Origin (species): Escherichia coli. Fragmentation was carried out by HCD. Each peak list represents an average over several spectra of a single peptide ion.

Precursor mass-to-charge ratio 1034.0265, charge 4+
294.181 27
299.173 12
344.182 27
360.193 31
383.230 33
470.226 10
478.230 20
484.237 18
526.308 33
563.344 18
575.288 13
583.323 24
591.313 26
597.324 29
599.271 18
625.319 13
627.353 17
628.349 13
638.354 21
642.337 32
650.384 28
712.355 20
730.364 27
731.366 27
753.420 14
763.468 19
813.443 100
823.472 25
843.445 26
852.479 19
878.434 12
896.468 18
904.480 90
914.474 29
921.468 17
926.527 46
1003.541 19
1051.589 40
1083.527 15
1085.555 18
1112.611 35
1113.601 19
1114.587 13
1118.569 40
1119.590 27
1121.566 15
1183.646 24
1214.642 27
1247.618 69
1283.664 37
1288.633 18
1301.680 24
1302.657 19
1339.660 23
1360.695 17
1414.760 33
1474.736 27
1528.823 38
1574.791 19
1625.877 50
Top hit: ANIARPSILDYSILNDNGSMFNTPPTFAWYLSGLVFK [90%]
PTMs: none
Formula: C192H286N46O54S
Theoretical neutral mass: 4132.0768 Da
Intensity explained: 44%
Bond coverage: 16 of 36
Annotation: 294.181 (y2), 299.173 (b3), 526.308 (b5), 563.344 (y5), 583.323 (y10-H2O^2+), 642.337 (b12-H2O^2+), 650.384 (y6), 763.468 (y7), 813.443 (y14^2+), 823.472 (b8), 926.527 (y8), 1051.589 (b10), 1112.611 (y9), 1113.601 (y9 iso1), 1114.587 (y9 iso2), 1183.646 (y10), 1214.642 (b11), 1283.664 (b12-H2O), 1301.680 (b12), 1414.760 (b13), 1528.823 (y13), 1625.877 (y14)